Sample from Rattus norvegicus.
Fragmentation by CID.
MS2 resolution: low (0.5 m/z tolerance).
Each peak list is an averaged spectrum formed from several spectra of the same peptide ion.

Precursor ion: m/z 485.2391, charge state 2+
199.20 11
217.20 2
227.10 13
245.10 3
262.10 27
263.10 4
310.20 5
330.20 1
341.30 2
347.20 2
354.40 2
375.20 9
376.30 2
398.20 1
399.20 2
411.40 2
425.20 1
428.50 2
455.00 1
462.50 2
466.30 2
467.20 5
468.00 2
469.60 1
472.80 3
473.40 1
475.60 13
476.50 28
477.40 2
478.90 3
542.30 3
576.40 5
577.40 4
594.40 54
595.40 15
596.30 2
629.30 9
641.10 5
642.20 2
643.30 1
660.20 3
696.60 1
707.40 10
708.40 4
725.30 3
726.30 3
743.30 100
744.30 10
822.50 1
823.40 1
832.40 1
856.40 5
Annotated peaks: 310.20: y2 +YK | 542.30: y4 +CE | 629.30: y5 +S | 743.30: y6 +N | 856.40: y7 +L | 227.10: b2 +LL | 341.30: b3 +N | 660.20: b6 +SCE | 725.30: y6-H2O | 199.20: a2 | 476.50: p-H2O++ | 744.30: y6 iso1
Top candidate: LLNSCEYK
Estimated confidence: firm, 99%
Runners-up: nothing close
Chemical formula: C42H68N10O14S; Monoisotopic mass: 968.4637 Da; Backbone bonds with an ion: 5 of 7; Stretches of unproven order: C5-E6, Y7-K8